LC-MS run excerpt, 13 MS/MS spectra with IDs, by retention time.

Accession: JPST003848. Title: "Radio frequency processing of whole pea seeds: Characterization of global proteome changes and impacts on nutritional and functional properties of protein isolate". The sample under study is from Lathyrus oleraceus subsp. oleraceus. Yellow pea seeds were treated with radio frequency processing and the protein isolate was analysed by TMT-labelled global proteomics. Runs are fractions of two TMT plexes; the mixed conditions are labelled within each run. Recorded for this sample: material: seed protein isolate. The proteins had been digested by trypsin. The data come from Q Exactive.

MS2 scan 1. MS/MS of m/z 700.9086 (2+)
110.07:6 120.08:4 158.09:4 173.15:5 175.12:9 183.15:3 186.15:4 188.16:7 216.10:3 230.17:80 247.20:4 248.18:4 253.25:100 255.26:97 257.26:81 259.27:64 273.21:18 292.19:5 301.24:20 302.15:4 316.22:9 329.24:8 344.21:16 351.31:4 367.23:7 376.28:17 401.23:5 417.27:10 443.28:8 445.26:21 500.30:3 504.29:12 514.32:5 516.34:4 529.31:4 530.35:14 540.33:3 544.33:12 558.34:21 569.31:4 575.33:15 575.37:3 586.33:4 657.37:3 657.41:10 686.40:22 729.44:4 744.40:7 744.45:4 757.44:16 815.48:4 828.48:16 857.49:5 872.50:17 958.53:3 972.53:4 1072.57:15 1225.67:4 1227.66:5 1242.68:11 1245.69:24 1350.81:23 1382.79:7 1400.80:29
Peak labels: 175.12: y1 +R, 529.31: y5, 586.33: y6 +G, 657.37: y7 +A, 744.40: y8 +S, 857.49: y9 +I, 958.53: y10 +T, 1072.57: y11 +N, 329.24: b1 +(+229.16)-V, 443.28: b2 +N, 544.33: b3 +T, 744.45: b5 +IS, 815.48: b6 +A, 872.50: b7 +G, 158.09: y1-NH3, 302.15: y3-NH3, 569.31: y6-NH3, 301.24: a1, 516.34: a3, 1400.80: parent, 230.17: cleaved tag
Hits:
#1 (+229.16)-VNTISAGPLGSR: 99%
Precursor mass error: +2.9 ppm; Intensity explained: 26%; Source protein: Enoyl-[acyl-carrier-protein] reductase [NADH], chloroplastic (KIW84_034698, A0A9D4Y040); Species: Pisum sativum

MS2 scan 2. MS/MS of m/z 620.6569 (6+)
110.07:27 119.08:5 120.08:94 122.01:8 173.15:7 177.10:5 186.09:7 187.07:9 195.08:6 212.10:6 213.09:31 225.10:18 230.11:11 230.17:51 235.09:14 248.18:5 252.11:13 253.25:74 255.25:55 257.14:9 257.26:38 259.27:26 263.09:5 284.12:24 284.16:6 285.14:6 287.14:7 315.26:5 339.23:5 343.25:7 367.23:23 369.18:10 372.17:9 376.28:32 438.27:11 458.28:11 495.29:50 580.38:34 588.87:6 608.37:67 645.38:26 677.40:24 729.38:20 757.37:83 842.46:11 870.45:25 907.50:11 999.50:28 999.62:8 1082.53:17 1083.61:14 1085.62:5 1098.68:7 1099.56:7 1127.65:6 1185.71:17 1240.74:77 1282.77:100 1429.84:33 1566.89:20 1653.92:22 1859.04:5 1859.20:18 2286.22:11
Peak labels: 376.28: y1 +K[+229.1629], 645.38: y4 +PGD, 999.62: y7 +VVR, 1098.68: y8 +V, 1185.71: y9 +S, 1282.77: y10 +P, 1429.84: y11 +F, 1566.89: y12 +H, 1653.92: y13 +S, 367.23: b1 +[+229.1629]-H, 438.27: b2 +A, 495.29: b3 +G, 608.37: b4 +L, 757.37: b5 +C[+45.9877], 870.45: b6 +L, 999.50: b7 +E, 1082.53: b8-H2O, 339.23: a1, 580.38: a4, 729.38: a5, 842.46: a6, 186.09: internal QG, 212.10: internal TQ-H2O, 213.09: internal PD, 225.10: internal HS, 230.11: internal TQ, 252.11: internal NH, 257.14: internal HF-CO, 263.09: internal LC[+45.9877], 284.12: internal PDA, 284.16: internal PSV, 285.14: internal HF, 287.14: internal TQG, 372.17: internal SHF, 110.07: imm(H), 120.08: imm(F), 230.17: cleaved tag
Hits:
#1 [+229.1629]-HAGLC[+45.9877]LETQGFPDAVNHSHFPSVVVRPGDK[+229.1629]: 90%
Source protein: Aldose 1-epimerase (KIW84_010805, A0A9D4YN18); Species: Pisum sativum

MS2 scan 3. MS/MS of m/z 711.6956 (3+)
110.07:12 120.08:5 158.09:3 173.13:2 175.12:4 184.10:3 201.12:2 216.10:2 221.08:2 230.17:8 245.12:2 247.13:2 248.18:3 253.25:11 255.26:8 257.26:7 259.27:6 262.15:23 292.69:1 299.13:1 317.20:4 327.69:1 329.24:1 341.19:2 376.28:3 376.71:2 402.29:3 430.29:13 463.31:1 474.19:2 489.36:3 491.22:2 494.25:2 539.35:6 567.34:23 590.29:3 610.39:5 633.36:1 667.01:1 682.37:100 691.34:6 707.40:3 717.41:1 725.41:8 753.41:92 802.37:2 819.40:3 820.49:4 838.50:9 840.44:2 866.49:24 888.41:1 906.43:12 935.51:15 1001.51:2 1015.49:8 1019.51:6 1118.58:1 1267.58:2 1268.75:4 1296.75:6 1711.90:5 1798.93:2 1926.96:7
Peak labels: 175.12: y1 +R, 262.15: y2 +S, 491.22: y4 +ND, 590.29: y5 +V, 691.34: y6 +T, 819.40: y7 +Q, 906.43: y8 +S, 1019.51: y9 +L, 1118.58: y10 +V, 1267.58: y11 +C[+45.9877], 317.20: b1 +[+229.1629]-S, 430.29: b2 +L, 567.34: b3 +H, 682.37: b4 +D, 753.41: b5 +A, 866.49: b6 +L, 1015.49: b7 +C[+45.9877], 158.09: y1-NH3, 245.12: y2-NH3, 474.19: y4-NH3, 802.37: y7-NH3, 888.41: y8-H2O, 1001.51: y9-H2O, 402.29: a2, 539.35: a3, 725.41: a5, 838.50: a6, 173.13: internal LS-CO, 201.12: internal LS, 216.10: internal SQ, 110.07: imm(H), 230.17: cleaved tag
Hits:
#1 [+229.1629]-SLHDALC[+45.9877]VLSQTVNDSR: 90%
Source protein: CCT-beta (KIW84_034237, A0A9D4XY30); Species: Pisum sativum

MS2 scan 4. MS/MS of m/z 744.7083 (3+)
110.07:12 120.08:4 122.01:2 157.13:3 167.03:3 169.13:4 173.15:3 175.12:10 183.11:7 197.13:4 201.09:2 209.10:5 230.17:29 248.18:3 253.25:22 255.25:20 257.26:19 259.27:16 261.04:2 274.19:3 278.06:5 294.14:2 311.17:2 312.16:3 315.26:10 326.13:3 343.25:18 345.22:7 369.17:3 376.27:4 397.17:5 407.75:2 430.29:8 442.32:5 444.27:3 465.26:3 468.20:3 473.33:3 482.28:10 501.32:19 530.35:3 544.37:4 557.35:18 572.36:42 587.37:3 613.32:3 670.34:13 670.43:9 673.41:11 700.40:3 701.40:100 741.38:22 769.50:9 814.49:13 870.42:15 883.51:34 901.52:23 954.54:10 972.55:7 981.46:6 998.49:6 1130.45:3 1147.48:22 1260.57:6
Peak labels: 175.12: y1 +R, 274.19: y2 +V, 345.22: y3 +A, 482.28: y4 +H, 613.32: y5 +M, 670.34: y6 +G, 741.38: y7 +A, 870.42: y8 +E, 998.49: y9 +Q, 1147.48: y10 +C[+45.9877], 1260.57: y11 +I, 343.25: b1 +[+229.1629]-I, 430.29: b2 +S, 501.32: b3 +A, 572.36: b4 +A, 701.40: b5 +E, 814.49: b6 +I, 901.52: b7 +S, 972.55: b8 +A, 465.26: y4-NH3, 981.46: y9-NH3, 1130.45: y10-NH3, 883.51: b7-H2O, 954.54: b8-H2O, 315.26: a1, 473.33: a3, 544.37: a4, 673.41: a5, 201.09: internal AE, 209.10: internal HA, 278.06: internal C[+45.9877]Q, 326.13: internal GMH, 397.17: internal AGMH, 110.07: imm(H), 230.17: cleaved tag
Hits:
#1 [+229.1629]-ISAAEISAIC[+45.9877]QEAGMHAVR: 90%

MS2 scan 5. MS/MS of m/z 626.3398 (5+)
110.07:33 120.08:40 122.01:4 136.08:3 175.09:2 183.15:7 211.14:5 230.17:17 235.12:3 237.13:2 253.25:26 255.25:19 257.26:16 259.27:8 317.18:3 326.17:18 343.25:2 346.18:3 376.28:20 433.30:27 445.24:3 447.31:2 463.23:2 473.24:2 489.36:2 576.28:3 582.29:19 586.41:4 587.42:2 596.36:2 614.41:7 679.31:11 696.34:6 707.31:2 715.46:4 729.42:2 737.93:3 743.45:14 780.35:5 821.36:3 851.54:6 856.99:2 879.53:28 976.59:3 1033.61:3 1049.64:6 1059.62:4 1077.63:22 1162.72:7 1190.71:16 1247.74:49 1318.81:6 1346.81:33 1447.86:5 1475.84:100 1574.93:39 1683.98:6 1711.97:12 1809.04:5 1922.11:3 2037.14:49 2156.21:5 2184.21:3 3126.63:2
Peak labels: 376.28: y1 +K[+229.1629], 433.30: y2 +G, 582.29: y3 +C[+45.9877], 696.34: y4 +N, 587.42: b1 +[+229.1629]-K[+229.1629], 879.53: b3 +YE, 976.59: b4 +P, 1077.63: b5 +T, 1190.71: b6 +I, 1247.74: b7 +G, 1346.81: b8 +V, 1475.84: b9 +E, 1574.93: b10 +V, 1711.97: b11 +H, 1809.04: b12 +P, 1922.11: b13 +L, 2037.14: b14 +D, 2184.21: b15 +F, 679.31: y4-NH3, 780.35: y5-NH3, 1059.62: b5-H2O, 729.42: b9-H2O^2, 851.54: a3, 1049.64: a5, 1162.72: a6, 1318.81: a8, 1447.86: a9, 1683.98: a11, 2156.21: a15, 183.15: internal PL-CO, 211.14: internal PL, 235.12: internal HP, 237.13: internal VH, 326.17: internal PLD, 463.23: internal EVHP, 473.24: internal PLDF, 110.07: imm(H), 120.08: imm(F), 136.08: imm(Y), 230.17: cleaved tag
Hits:
#1 [+229.1629]-K[+229.1629]YEPTIGVEVHPLDFFTNC[+45.9877]GK[+229.1629]: 90%

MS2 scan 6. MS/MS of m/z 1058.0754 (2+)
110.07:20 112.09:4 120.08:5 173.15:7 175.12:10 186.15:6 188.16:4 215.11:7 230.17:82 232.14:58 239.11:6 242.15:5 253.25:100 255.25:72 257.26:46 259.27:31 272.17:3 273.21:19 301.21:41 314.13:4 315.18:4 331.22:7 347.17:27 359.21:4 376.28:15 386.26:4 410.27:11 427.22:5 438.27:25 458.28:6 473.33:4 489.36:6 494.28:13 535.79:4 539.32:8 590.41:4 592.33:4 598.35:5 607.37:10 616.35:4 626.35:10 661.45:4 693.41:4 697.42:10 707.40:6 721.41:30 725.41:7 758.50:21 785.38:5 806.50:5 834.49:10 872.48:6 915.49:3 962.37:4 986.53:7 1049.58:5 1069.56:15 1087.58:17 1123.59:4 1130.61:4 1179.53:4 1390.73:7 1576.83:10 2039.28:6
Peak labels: 175.12: y1 +R, 232.14: y2 +G, 347.17: y3 +D, 915.49: y8, 1390.73: y12, 1576.83: y14 +SV, 301.21: b1 +(+229.16)-A, 438.27: b2 +H, 539.32: b3 +T, 626.35: b4 +S, 725.41: b5 +V, 872.48: b6 +F, 986.53: b7 +N, 1087.58: b8 +T, 721.41: b11^2 +LLQ, 215.11: y2-NH3, 785.38: y7-NH3, 707.40: b5-H2O, 1069.56: b8-H2O, 273.21: a1, 410.27: a2, 598.35: a4, 697.42: a5, 239.11: internal HT, 242.15: internal LQ, 110.07: imm(H), 112.09: imm(R-NH3), 120.08: imm(F), 230.17: cleaved tag
Hits:
#1 (+229.16)-AHTSVFNTLLQVLDDGR: 99%
Precursor mass error: +1.9 ppm; Intensity explained: 52%

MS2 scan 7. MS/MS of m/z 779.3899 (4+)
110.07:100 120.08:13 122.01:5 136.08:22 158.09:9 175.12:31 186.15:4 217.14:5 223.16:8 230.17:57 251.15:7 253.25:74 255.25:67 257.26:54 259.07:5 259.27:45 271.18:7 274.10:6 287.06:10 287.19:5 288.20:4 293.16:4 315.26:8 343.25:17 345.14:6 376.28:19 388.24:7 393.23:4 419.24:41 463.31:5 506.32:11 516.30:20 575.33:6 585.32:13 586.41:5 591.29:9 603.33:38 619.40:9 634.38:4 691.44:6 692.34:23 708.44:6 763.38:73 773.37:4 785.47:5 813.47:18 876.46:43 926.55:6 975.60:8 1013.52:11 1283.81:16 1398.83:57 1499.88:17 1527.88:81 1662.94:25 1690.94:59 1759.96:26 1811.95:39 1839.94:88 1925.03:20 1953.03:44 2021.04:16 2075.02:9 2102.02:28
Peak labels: 175.12: y1 +R, 288.20: y2 +L, 419.24: y3 +M, 591.29: y5 +GD, 692.34: y6 +T, 763.38: y7 +A, 876.46: y8 +L, 1013.52: y9 +H, 287.19: b1 +[+229.1629]-G, 388.24: b2 +T, 516.30: b3 +Q, 603.33: b4 +S, 813.47: b6 +PI, 926.55: b7 +I, 1283.81: b8 +K[+229.1629], 1398.83: b9 +D, 1527.88: b10 +E, 1690.94: b11 +Y, 1839.94: b12 +C[+45.9877], 1953.03: b13 +L, 2102.02: b14 +C[+45.9877], 158.09: y1-NH3, 271.18: y2-NH3, 585.32: b4-H2O, 575.33: a4, 785.47: a6, 1499.88: a10, 1662.94: a11, 1811.95: a12, 1925.03: a13, 223.16: internal HL-CO, 251.15: internal HL, 259.07: internal C[+45.9877]H-CO, 274.10: internal TGD, 287.06: internal C[+45.9877]H, 345.14: internal ATGD, 110.07: imm(H), 136.08: imm(Y), 230.17: cleaved tag
Hits:
#1 [+229.1629]-GTQSPIIK[+229.1629]DEYC[+45.9877]LC[+45.9877]HLATGDMLR: 90%
Source protein: adenylate kinase (KIW84_042018, A0A9D5AS10); Species: Pisum sativum

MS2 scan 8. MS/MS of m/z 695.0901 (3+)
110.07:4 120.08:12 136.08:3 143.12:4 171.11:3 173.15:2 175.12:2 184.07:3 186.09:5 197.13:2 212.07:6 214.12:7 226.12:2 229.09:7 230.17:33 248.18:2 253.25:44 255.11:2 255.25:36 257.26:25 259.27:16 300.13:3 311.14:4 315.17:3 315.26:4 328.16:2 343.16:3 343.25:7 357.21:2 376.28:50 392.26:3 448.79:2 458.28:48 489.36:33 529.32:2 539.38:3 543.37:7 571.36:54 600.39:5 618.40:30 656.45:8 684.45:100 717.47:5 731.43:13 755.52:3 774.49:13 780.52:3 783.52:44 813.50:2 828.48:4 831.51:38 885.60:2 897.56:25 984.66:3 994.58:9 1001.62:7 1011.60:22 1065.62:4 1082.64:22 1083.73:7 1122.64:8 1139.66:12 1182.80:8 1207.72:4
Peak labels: 376.28: y1 +K(+229.16), 489.36: y2 +I, 618.40: y3 +E, 717.47: y4 +V, 774.49: y5 +G, 831.51: y6 +G, 1001.62: y8 +GI, 813.50: y14^2, 343.25: b1 +(+229.16)-L, 458.28: b2 +D, 571.36: b3 +I, 684.45: b4 +L, 783.52: b5 +V, 897.56: b6 +N, 1011.60: b7 +N, 1082.64: b8 +A, 1139.66: b9 +G, 600.39: y3-H2O, 994.58: b7-NH3, 1065.62: b8-NH3, 1122.64: b9-NH3, 315.26: a1, 543.37: a3, 656.45: a4, 755.52: a5, 143.12: internal GI-CO, 171.11: internal GI, 186.09: internal NA, 214.12: internal VN, 229.09: internal NN, 300.13: internal NNA, 328.16: internal VNN, 343.16: internal GGVE, 230.17: cleaved tag
Hits:
#1 (+229.16)-LDILVNNAGIGGVEIK(+229.16): 99%
Precursor mass error: +1.5 ppm; Intensity explained: 74%

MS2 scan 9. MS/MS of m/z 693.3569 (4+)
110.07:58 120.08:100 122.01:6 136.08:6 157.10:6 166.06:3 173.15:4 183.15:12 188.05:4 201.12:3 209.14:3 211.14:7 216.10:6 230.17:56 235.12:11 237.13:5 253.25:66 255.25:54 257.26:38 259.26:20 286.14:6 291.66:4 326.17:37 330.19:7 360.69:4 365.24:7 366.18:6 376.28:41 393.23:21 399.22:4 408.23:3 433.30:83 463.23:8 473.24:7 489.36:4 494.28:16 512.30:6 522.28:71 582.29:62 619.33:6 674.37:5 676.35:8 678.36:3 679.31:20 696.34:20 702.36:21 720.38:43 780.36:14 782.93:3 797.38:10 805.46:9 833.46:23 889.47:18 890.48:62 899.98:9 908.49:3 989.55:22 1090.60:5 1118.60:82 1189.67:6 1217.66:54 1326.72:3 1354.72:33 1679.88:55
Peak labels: 376.28: y1 +K[+229.1629], 433.30: y2 +G, 582.29: y3 +C[+45.9877], 696.34: y4 +N, 797.38: y5 +T, 393.23: b1 +[+229.1629]-Y, 522.28: b2 +E, 619.33: b3 +P, 720.38: b4 +T, 833.46: b5 +I, 890.48: b6 +G, 989.55: b7 +V, 1118.60: b8 +E, 1217.66: b9 +V, 1354.72: b10 +H, 782.93: b12^2 +PL, 1679.88: b13 +D, 679.31: y4-NH3, 780.36: y5-NH3, 702.36: b4-H2O, 365.24: a1, 494.28: a2, 805.46: a5, 1090.60: a8, 1189.67: a9, 1326.72: a10, 157.10: internal GV, 183.15: internal PL-CO, 209.14: internal VH-CO, 211.14: internal PL, 216.10: internal TN, 235.12: internal HP, 237.13: internal VH, 286.14: internal GVE, 326.17: internal PLD, 366.18: internal EVH, 399.22: internal IGVE, 463.23: internal EVHP, 473.24: internal PLDF, 110.07: imm(H), 120.08: imm(F), 136.08: imm(Y), 230.17: cleaved tag
Hits:
#1 [+229.1629]-YEPTIGVEVHPLDFFTNC[+45.9877]GK[+229.1629]: 90%

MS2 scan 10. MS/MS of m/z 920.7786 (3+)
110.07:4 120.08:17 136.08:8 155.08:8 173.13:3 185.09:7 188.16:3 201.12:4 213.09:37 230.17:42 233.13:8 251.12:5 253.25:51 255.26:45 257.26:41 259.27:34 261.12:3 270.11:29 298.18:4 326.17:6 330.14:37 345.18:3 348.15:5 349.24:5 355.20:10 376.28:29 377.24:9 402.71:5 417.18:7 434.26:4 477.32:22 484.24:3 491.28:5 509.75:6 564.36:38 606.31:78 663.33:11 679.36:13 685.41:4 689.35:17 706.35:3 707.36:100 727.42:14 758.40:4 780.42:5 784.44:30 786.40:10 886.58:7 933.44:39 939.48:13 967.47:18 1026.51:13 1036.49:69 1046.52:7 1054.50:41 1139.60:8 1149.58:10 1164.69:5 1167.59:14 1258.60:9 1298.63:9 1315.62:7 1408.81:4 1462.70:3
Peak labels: 376.28: y1 +K[+229.1629], 477.32: y2 +T, 564.36: y3 +S, 727.42: y4 +Y, 784.44: y5 +G, 933.44: y6 +C[+45.9877], 1046.52: y7 +I, 1258.60: y9 +PD, 1315.62: y10 +G, 1462.70: y11 +F, 377.24: b1 +[+229.1629]-F, 434.26: b2 +G, 491.28: b3 +G, 606.31: b4 +D, 707.36: b5 +T, 967.47: b7 +PY, 1054.50: b8 +S, 1167.59: b9 +I, 1298.63: b10 +M, 689.35: b5-H2O, 786.40: b6-H2O, 1036.49: b8-H2O, 1149.58: b9-H2O, 349.24: a1, 679.36: a5, 939.48: a7, 1026.51: a8, 1139.60: a9, 155.08: internal GP, 173.13: internal SI-CO, 185.09: internal PD-CO, 201.12: internal SI, 213.09: internal PD, 233.13: internal PY-CO, 261.12: internal PY, 270.11: internal GPD, 326.17: internal PDI, 330.14: internal PYS-H2O, 348.15: internal PYS, 417.18: internal FGPD, 120.08: imm(F), 136.08: imm(Y), 230.17: cleaved tag
Hits:
#1 [+229.1629]-FGGDTPYSIMFGPDIC[+45.9877]GYSTK[+229.1629]: 90%
Source protein: Calreticulin (KIW84_064128, A0A9D4WAS3); Species: Pisum sativum

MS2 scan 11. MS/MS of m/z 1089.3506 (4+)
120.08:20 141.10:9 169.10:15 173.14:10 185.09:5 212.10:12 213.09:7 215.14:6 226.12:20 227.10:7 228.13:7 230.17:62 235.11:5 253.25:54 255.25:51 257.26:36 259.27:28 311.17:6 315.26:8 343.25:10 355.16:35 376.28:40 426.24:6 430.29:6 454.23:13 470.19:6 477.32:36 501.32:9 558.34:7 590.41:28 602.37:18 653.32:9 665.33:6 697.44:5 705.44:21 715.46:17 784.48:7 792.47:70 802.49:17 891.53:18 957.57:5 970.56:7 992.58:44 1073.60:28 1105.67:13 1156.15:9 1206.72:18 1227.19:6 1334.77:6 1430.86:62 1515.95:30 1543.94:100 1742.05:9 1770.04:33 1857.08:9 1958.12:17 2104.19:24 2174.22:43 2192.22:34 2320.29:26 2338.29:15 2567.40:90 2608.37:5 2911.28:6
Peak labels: 376.28: y1 +K(+229.16), 477.32: y2 +T, 590.41: y3 +L, 705.44: y4 +D, 792.47: y5 +S, 891.53: y6 +V, 992.58: y7 +T, 1105.67: y8 +I, 1206.72: y9 +T, 1334.77: y10 +Q, 343.25: b1 +(+229.16)-I, 430.29: b2 +S, 501.32: b3 +A, 602.37: b4 +T, 715.46: b5 +I, 802.49: b6 +S, 1073.60: b9 +VGD, 1430.86: b10 +K(+229.16), 1543.94: b11 +L, 1770.04: b13 +PE, 1857.08: b14 +S, 1958.12: b15 +T, 2192.22: b17 +FS, 2567.40: b20 +FLD, 697.44: b5-H2O, 784.48: b6-H2O, 970.56: b15-H2O^2, 2174.22: b17-H2O, 315.26: a1, 1515.95: a11, 1742.05: a13, 141.10: internal PA-CO, 169.10: internal PA, 185.09: internal DP-CO, 213.09: internal DP, 215.14: internal TI, 226.12: internal PAG, 227.10: internal PE, 228.13: internal VQ, 235.11: internal FS, 355.16: internal PAGE, 454.23: internal PAGEV, 120.08: imm(F), 230.17: cleaved tag
Hits:
#1 (+229.16)-ISATISVGDK(+229.16)LPESTFSFLDPAGEVQTITVSDLTK(+229.16): 99%
Precursor mass error: -1.9 ppm; Intensity explained: 76%; Source protein: Glutaredoxin-dependent peroxiredoxin (KIW84_031438, A0A9D5AXF8); Species: Pisum sativum

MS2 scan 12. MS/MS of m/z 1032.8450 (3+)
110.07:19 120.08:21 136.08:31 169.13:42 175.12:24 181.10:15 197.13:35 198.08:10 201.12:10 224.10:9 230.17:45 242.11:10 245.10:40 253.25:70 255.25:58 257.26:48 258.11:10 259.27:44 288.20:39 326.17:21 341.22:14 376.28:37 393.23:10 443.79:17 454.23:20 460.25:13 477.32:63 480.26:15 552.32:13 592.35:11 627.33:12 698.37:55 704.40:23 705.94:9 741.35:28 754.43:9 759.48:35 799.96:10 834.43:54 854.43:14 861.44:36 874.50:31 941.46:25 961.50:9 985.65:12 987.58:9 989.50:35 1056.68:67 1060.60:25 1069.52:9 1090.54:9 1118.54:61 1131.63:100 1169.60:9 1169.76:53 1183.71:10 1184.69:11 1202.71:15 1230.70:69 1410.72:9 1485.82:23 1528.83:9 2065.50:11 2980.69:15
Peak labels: 376.28: y1 +K[+229.1629], 477.32: y2 +T, 592.35: y3 +D, 741.35: y4 +C[+45.9877], 854.43: y5 +L, 941.46: y6 +S, 1069.52: y7 +Q, 393.23: b1 +[+229.1629]-Y, 480.26: b2 +S, 627.33: b3 +F, 698.37: b4 +A, 861.44: b5 +Y, 989.50: b6 +Q, 1118.54: b7 +E, 961.50: a6, 1090.54: a7, 326.17: internal PVE, 341.22: internal QLV, 454.23: internal PVEQ, 120.08: imm(F), 136.08: imm(Y), 230.17: cleaved tag
Hits:
#1 [+229.1629]-YSFAYQEPM[+15.9949]PVEQLVQSLC[+45.9877]DTK[+229.1629]: 90%

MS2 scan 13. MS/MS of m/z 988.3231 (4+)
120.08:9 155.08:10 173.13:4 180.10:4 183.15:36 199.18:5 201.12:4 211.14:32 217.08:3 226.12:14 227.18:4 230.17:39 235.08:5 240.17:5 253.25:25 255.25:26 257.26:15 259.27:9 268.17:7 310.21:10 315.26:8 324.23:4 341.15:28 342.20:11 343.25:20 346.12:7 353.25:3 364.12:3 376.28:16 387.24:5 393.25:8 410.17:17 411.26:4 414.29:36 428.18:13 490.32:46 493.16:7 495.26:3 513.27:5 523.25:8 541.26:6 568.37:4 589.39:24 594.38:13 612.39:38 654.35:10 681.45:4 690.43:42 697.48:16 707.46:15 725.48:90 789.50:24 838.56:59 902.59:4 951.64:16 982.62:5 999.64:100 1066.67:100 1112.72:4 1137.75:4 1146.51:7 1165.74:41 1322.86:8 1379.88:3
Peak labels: 376.28: y1 +K(+229.16), 490.32: y2 +N, 589.39: y3 +V, 690.43: y4 +T, 789.50: y5 +V, 902.59: y6 +I, 999.64: y7 +P, 1112.72: y8 +L, 1322.86: y10 +PL, 1379.88: y11 +G, 343.25: b1 +(+229.16)-I, 414.29: b2 +A, 612.39: b4 +PT, 725.48: b5 +I, 838.56: b6 +L, 951.64: b7 +L, 1066.67: b8 +D, 1165.74: b9 +V, 982.62: y7-NH3, 594.38: b4-H2O, 707.46: b5-H2O, 315.26: a1, 697.48: a5, 1137.75: a9, 155.08: internal GP, 173.13: internal SL-CO, 183.15: internal PL-CO, 199.18: internal IL-CO, 201.12: internal SL, 211.14: internal PL, 217.08: internal SE, 226.12: internal PQ, 227.18: internal IL, 235.08: internal M(+15.99)S, 268.17: internal GPL, 310.21: internal PIV, 324.23: internal PLL, 341.15: internal PQD, 342.20: internal LLD, 346.12: internal SEE, 364.12: internal M(+15.99)SE, 411.26: internal PIVT, 428.18: internal PQDS, 493.16: internal M(+15.99)SEE, 541.26: internal PQDSL, 654.35: internal PQDSLI, 120.08: imm(F), 230.17: cleaved tag
Hits:
#1 (+229.16)-IAPTILLDVPQDSLIM(+15.99)SEEIFGPLLPIVTVNK(+229.16): 99%
Precursor mass error: +3.2 ppm; Intensity explained: 87%; Source protein: Aldehyde dehydrogenase (KIW84_052623, A0A9D5AFH7); Species: Pisum sativum